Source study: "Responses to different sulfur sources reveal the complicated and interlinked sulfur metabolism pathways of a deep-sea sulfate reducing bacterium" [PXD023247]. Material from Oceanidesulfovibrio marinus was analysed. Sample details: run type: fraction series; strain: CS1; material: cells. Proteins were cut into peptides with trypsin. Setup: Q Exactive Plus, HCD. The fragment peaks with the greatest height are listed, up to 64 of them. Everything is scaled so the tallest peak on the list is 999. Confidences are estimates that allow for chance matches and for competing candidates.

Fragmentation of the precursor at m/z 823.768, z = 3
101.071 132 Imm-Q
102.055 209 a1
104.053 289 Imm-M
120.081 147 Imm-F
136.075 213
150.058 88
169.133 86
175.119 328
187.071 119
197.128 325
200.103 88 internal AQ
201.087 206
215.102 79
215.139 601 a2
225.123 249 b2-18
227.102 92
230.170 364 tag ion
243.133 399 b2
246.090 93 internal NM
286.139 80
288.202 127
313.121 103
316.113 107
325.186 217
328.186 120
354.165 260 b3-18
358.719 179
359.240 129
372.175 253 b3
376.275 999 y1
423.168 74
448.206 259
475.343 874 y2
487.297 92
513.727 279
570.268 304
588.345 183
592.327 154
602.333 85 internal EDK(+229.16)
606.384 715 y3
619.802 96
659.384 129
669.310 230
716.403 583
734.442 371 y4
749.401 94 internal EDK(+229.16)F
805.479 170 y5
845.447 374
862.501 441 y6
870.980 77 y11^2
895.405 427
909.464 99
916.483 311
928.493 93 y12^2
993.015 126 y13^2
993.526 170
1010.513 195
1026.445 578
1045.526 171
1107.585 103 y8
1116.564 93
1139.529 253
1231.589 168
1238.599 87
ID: EIELEDK(+229.16)FENMGAQMVK(+229.16)
Probability: 99%
Mods: a TMT 6/10/11-plex tag on K7 and a TMT 6/10/11-plex tag on K17; Cleavages seen: 12 of 16; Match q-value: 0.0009; Source protein: Chaperonin GroEL (groL, A0A6P1ZMB9); Residues: 58-74